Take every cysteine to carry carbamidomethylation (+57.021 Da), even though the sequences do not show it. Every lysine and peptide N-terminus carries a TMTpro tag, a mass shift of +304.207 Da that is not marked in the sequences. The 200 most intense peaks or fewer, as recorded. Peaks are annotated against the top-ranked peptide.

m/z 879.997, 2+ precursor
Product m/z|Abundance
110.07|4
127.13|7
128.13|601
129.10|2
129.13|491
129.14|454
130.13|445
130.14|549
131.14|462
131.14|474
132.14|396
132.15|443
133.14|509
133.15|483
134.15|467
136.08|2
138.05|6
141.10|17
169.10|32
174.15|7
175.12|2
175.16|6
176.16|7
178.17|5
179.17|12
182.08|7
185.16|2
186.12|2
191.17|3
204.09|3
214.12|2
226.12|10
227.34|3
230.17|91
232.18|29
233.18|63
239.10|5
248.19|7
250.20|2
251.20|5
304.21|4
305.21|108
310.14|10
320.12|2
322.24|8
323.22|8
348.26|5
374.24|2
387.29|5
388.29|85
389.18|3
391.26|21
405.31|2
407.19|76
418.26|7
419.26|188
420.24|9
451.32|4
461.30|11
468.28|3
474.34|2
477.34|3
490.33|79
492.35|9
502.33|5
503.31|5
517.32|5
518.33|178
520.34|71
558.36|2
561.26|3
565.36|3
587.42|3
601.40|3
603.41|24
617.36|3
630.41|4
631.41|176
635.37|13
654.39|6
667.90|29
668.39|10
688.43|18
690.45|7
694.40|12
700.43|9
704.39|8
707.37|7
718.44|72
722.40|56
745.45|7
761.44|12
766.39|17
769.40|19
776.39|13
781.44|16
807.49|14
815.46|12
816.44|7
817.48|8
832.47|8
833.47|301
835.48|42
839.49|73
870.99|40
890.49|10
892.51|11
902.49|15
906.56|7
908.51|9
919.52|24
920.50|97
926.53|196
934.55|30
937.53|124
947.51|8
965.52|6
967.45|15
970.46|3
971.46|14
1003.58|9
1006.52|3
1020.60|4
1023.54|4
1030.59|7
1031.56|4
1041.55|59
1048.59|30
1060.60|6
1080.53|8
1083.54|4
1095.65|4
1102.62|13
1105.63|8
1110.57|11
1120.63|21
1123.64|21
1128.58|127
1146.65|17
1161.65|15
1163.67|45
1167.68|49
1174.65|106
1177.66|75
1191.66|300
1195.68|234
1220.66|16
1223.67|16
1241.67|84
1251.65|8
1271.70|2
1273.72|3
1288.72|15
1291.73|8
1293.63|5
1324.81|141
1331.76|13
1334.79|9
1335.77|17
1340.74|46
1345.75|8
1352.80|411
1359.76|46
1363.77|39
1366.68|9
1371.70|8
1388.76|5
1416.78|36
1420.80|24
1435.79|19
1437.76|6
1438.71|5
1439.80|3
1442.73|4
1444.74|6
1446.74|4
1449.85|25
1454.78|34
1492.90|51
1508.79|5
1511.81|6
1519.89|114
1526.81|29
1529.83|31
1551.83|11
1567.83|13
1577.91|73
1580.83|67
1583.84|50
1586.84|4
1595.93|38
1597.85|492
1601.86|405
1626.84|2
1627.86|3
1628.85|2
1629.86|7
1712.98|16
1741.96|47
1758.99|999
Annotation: 182.08 [y1+ +Y] | 239.10 [y2+ +G] | 310.14 [y3+ +A] | 407.19 [y4+ +P] | 839.49 [y5+ +K] | 926.53 [y6+ +S] | 1041.55 [y7+ +D] | 1128.58 [y8+ +S] | 1241.67 [y9+ +L] | 1340.74 [y10+ +V] | 419.26 [b1+ +N] | 518.33 [b2+ +V] | 631.41 [b3+ +L] | 718.44 [b4+ +S] | 833.47 [b5+ +D] | 920.50 [b6+ +S] | 1352.80 [b7+ +K] | 1449.85 [b8+ +P] | 1577.91 [b10+ +AG] | 389.18 [y4-H2O+] | 908.51 [y6-H2O+] | 1023.54 [y7-H2O+] | 1110.57 [y8-H2O+] | 1223.67 [y9-H2O+] | 700.43 [b4-H2O+] | 815.46 [b5-H2O+] | 816.44 [b5-NH3+] | 902.49 [b6-H2O+] | 1334.79 [b7-H2O+] | 1335.77 [b7-NH3+] | 667.90 [b7-H2O++] | 391.26 [a1+] | 490.33 [a2+] | 603.41 [a3+] | 690.45 [a4+] | 892.51 [a6+] | 1324.81 [a7+] | 870.99 [precursor-H2O++] | 1758.99 [precursor+] | 226.12 [internal-PAG] | 601.40 [internal-KPA] | 617.36 [internal-DSK-H2O] | 635.37 [internal-DSK] | 688.43 [internal-SKPA] | 722.40 [internal-SDSK] | 136.08 [imm(Y)] | 305.21 [whole tag] | 127.13 [reporter] | 128.13 [reporter] | 129.13 [reporter] | 129.14 [reporter] | 130.13 [reporter] | 130.14 [reporter] | 131.14 [reporter] | 131.14 [reporter] | 132.14 [reporter] | 132.15 [reporter] | 133.14 [reporter] | 133.15 [reporter] | 134.15 [reporter]
Possible identities:
- NVLSDSKPAGY | very high, 99%
Mods: only the fixed ones
Molecular formula: C66[13C]14H129N15[15N]4O24
Calculated monoisotopic mass: 1757.9809 Da
Bonds covered: 10 of 10
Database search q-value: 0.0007
Specificity: one end was not made by the enzyme

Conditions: Organism: Rattus norvegicus. Experimental condition: material: hippocampus; time: aged (70 weeks old at start); tmt mix: ethanol gavage and water gavage rats; fraction: 6. Digestion of the proteins employed trypsin. Measured on Q Exactive HF.